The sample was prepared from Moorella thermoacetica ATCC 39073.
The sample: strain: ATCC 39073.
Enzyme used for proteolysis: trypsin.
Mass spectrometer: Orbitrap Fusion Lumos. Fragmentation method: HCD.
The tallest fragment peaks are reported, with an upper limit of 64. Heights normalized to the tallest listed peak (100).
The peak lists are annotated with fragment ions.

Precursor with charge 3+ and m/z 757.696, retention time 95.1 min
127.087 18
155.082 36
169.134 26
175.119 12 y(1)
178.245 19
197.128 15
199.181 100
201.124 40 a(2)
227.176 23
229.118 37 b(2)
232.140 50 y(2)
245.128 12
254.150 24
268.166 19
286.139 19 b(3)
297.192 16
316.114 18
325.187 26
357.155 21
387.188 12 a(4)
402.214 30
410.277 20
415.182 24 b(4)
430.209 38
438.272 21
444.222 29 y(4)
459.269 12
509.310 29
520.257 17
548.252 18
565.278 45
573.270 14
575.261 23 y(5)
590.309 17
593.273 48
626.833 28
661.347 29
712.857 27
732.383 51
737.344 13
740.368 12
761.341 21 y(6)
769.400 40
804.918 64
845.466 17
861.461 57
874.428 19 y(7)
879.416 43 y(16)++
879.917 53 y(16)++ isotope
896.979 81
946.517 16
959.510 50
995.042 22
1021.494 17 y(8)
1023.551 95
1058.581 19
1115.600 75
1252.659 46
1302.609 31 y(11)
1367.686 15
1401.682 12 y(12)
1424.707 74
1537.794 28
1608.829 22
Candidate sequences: {"VEGEVPGMAVGSHFLWMPDGR": "99%"}
PTMs: none; Elemental formula: C101H151N27O29S2; Theoretical neutral mass: 2270.0612 Da; Matched intensity: 22%; Backbone bonds with an ion: 13 of 20; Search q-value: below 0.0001; Precursor neutral mass: 2270.066 Da; Residues whose order the peaks leave open: V1-E2, P6-A9, G11-H13, P18-D19
Probably mixed in: IIGPVALAIGDHGVNIAAMQVGR, 3+, precursor 758.09. Ions: 227.176 [b(2)] | 459.269 [y(4)] | 590.309 [y(5)] | 661.347 [y(6)] | 732.383 [y(7)] | 845.466 [y(8)] | 959.510 [y(9)] | 1058.581 [y(10)] | 1115.600 [y(11)] | 1252.659 [y(12)] | 1367.686 [y(13)] | 1424.707 [y(14)] | 1537.794 [y(15)] | 1608.829 [y(16)]